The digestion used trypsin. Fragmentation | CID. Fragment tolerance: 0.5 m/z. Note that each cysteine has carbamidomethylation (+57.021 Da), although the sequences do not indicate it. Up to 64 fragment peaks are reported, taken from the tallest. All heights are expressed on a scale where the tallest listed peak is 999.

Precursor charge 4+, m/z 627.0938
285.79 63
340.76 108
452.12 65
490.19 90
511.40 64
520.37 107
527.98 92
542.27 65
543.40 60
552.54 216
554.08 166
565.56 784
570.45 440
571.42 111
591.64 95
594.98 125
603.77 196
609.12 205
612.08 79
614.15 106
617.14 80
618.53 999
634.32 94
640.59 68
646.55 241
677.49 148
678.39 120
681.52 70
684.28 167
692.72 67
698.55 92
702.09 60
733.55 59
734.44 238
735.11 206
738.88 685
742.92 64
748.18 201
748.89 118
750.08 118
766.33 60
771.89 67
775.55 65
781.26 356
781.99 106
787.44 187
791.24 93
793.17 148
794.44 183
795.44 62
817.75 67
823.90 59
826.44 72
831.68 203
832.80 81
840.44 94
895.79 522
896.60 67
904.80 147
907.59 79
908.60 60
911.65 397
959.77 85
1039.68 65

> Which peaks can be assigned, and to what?
y5	570.45
y6 +Q	698.55
y7 +K	826.44
y10^2+ +LNY	609.12
y11^2+ +H	677.49
y11^3+	452.12
y12^2+ +N	734.44
y12^3+	490.19
y13^2+ +I	791.24
y13^3+	527.98
y14^3+ +I	565.56
y17^3+ +LKD	684.28
y18^3+ +Y	738.88
b11^2+	702.09
b13^2+ +NY	840.44
b6-H2O	794.44
b7-H2O	907.59
b12-H2O^2+	750.08
y9^2+ or y5-H2O	552.54
y15^3+ or b14^3+	603.77
b14^2+ or y15^2+	904.80
y5 13C	571.42

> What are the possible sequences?
- EYYLKDIINHLNYKQPQVVK	99%

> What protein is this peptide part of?
Transcriptional regulator SarA (sarA, A6QES8), residues 50 to 69.

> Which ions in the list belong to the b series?
b11 and b13.

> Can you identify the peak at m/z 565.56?
The ion observed at m/z 565.56 is y14^3+. It represents the last 14 residues (IINHLNYKQPQVVK), charge 3+.

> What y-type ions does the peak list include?
y5, y6, y7, y10, y11, y12, y13, y14, y17 and y18.